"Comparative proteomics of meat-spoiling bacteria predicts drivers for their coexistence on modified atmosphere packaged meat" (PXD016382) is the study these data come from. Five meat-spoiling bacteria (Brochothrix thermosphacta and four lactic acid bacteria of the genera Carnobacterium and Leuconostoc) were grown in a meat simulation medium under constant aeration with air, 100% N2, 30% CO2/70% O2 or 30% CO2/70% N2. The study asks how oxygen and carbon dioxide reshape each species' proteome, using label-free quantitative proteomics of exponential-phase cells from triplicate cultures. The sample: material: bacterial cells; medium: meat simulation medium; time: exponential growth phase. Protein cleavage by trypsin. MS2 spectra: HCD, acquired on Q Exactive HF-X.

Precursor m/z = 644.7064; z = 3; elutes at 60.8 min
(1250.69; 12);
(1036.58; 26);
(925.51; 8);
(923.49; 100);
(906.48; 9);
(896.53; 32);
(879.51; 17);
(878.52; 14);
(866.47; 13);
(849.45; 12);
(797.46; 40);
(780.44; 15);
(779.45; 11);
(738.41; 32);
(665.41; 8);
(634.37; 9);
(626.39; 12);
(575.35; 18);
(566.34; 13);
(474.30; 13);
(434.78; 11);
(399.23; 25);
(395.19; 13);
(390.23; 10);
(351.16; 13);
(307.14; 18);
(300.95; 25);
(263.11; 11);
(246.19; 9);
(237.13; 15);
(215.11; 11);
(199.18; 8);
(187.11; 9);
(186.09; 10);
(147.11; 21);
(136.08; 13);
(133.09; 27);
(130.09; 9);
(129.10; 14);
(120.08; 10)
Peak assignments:
147.11	y1 +K
246.19	y2 +V
474.30	y4 +DL
575.35	y5 +T
738.41	y6 +Y
866.47	y7 +Q
923.49	y8 +G
1036.58	y9 +I
1250.69	y11 +DV
797.46	b7
399.23	b7^2+
896.53	b8 +V
129.10	y1-18
130.09	y1-17
849.45	y7-17
120.08	b2-18^2+
566.34	b5-17
665.41	b6-17
779.45	b7-18
780.44	b7-17
390.23	b7-18^2+
878.52	b8-18
879.51	b8-17
186.09	internal-GQ
187.11	internal-VD-28
215.11	internal-VD
136.08	Y immonium
Proposed peptide: QKVNIVDVIGQYTDLVK
Estimated confidence: 99%
Chemical formula: C87H146N22O27; Precursor error: +12.7 ppm; Matched intensity: 74%; Backbone bonds with an ion: 10 of 16; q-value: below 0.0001; Residues the ladder does not order: Q1-V6, D14-L15